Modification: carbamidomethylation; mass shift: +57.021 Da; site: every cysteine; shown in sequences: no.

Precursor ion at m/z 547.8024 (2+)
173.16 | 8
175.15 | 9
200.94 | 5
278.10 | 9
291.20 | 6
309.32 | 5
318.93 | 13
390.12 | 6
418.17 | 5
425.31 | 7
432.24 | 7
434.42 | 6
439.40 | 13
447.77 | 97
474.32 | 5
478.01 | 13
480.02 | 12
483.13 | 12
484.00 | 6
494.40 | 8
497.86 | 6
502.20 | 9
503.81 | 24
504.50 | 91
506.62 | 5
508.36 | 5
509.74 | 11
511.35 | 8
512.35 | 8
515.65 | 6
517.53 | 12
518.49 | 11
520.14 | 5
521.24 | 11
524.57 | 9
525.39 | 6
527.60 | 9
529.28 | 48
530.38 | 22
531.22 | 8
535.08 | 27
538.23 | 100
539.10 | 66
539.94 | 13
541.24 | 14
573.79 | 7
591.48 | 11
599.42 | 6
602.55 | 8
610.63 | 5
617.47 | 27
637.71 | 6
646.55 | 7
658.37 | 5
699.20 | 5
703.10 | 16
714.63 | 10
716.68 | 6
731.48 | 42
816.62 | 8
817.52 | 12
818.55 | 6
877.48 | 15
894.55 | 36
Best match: SLYNLGGSKR
P(correct): 80%
Lower-ranked matches: nothing close
Neutral mass: 1093.590 Da
Interpreted peaks: y1 +R (175.15), y3 +SK (390.12), y5 +GG (504.50), y6 +L (617.47), y6²⁺ (309.32), y7 +N (731.48), y8 +Y (894.55), y8²⁺ (447.77), b5 (591.48), y6-H2O (599.42), y8-NH3 (877.48), a2 (173.16)

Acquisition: Derived from Homo sapiens. Conditions of this sample: strain: BT474; material: isolated integrin-associated adhesion complexes. The peptides were measured on LTQ FT. MS2 resolution: low (0.5 m/z tolerance).